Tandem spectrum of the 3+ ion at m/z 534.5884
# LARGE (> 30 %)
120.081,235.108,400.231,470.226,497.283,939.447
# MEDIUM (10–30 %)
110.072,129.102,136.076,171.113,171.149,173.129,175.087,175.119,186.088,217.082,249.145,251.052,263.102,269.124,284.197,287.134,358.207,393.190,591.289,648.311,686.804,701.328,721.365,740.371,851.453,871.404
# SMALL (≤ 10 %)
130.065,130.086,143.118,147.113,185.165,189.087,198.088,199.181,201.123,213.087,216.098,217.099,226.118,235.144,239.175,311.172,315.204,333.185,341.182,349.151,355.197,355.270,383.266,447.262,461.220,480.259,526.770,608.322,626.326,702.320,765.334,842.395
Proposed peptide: DFANTIPGHGGIMDR picked at isotope +1
Est. probability: 75%
Alternative assignments: DFAN[Deamidated]TIPGHGGIMDR, 15%
Observed mass: 1600.743 Da (M+1 peak)
Fragment assignments (first sequence): 175.119 y1, 591.289 y5, 648.311 y6, 393.190 y7++, 842.395 y8, 939.447 y9, 470.226 y9++, 526.770 y10++, 263.102 b2, 461.220 y9-H2O++, 235.108 a2, 143.118 int GI-CO, 171.113 int GI, 186.088 int AN, 198.088 int NT-H2O, 216.098 int NT, 269.124 int ANT-H2O, 287.134 int ANT, 110.072 imm H, 120.081 imm F

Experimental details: Organism of origin: Homo sapiens. The protease here was trypsin. Note that fragmentation was by HCD.